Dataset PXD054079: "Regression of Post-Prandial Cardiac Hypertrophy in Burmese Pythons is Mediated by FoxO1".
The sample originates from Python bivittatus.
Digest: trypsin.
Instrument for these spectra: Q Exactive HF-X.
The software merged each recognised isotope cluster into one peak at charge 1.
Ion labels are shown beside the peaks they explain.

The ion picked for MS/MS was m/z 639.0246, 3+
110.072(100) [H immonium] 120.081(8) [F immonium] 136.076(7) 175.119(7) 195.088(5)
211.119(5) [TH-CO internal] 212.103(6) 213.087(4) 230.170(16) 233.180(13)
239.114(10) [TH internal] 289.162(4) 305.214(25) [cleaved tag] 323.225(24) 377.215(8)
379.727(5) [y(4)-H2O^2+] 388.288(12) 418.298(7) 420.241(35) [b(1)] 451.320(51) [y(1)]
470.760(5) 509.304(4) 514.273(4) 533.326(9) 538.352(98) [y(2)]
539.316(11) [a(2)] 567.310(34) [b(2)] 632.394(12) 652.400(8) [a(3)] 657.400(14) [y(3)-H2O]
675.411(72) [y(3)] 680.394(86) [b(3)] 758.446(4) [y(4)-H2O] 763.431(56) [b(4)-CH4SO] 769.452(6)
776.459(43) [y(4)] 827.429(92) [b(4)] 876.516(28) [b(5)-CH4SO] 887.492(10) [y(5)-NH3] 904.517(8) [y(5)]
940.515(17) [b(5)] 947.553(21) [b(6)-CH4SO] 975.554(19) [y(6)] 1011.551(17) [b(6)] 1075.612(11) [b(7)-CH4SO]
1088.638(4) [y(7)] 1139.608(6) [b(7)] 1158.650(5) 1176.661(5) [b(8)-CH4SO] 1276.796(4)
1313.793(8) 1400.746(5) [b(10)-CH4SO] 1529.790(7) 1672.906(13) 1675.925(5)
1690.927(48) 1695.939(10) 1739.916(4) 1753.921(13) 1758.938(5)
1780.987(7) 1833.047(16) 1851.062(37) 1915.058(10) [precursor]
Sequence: [TMTpro]-DFLM[Oxidation]LAQTHSK[TMTpro]
How sure: 99%
Competing matches: none close
Modified residues: a TMTpro tag on the N-terminus, oxidation on M4 and a TMTpro tag on K11
Monoisotopic mass: 1914.0530 Da
Mass error: -0.5 ppm
Matched intensity: 73%
From protein: Oxysterol-binding protein (OSBP, A0A9F2R3U7)
Protein positions: 275-285
Taxon: Python bivittatus
Order not fixed by the main ion series: none